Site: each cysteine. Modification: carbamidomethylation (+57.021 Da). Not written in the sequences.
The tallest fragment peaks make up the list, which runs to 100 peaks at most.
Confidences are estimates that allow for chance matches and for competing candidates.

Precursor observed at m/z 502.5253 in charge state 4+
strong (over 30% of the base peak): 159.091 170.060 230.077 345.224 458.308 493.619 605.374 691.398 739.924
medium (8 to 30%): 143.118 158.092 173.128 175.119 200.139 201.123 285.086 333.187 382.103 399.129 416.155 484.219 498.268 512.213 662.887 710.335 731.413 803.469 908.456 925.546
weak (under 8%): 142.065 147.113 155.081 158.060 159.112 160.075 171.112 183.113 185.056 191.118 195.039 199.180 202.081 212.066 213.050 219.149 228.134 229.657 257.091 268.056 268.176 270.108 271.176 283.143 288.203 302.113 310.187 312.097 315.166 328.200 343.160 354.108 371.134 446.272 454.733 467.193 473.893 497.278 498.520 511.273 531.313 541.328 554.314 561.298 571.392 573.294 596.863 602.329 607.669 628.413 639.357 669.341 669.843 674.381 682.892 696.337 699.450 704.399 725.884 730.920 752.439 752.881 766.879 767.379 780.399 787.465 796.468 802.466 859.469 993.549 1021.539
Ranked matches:
1) WDNLPGDKRPEAGLLGIR (99%)
Mods: none | Calculated mass: 2006.0698 Da | Matched intensity: 66% | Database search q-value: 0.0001 | Protein match: 3-isopropylmalate dehydrogenase (leuB, A3DHI2) | Organism: Acetivibrio thermocellus | Observed mass: 2006.072 Da | Order not shown by the fragments: P10-E11
Ions assigned: 143.118 -> internal-GL-CO | 155.081 -> internal-PG | 158.092 -> y1-NH3 | 159.091 -> W immonium | 171.112 -> internal-GL | 175.119 -> y1 | 200.139 -> internal-NL-CO | 202.081 -> internal-DN-CO | 228.134 -> internal-NL | 229.657 -> y4++ | 230.077 -> internal-DN | 270.108 -> internal-PGD | 271.176 -> y2-NH3 | 288.203 -> y2 | 302.113 -> b2 | 328.200 -> y3-NH3 | 343.160 -> internal-DNL | 345.224 -> y3 | 399.129 -> b3-NH3 | 416.155 -> b3 | 458.308 -> y4 | 493.619 -> y14+++ | 498.268 -> prec-NH3++++ | 498.520 -> prec-NH3++++ 13C | 512.213 -> b4-NH3 | 531.313 -> y15+++ | 541.328 -> y10++ | 571.392 -> y5 | 596.863 -> y11-NH3++ | 605.374 -> y11++ | 607.669 -> y17+++ | 628.413 -> y6 | 662.887 -> y12++ | 691.398 -> y13++ | 699.450 -> y7 | 710.335 -> b13-NH3++ | 730.920 -> y14-H2O++ | 731.413 -> y14-NH3++ | 739.924 -> y14++ | 766.879 -> b14-NH3++ | 767.379 -> b14-NH3++ 13C | 787.465 -> y15-H2O++ | 796.468 -> y15++ | 925.546 -> y9

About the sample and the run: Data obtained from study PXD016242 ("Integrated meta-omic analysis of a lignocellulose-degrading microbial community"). The sample was digested using trypsin. Note that the data were acquired on Q Exactive with HCD fragmentation.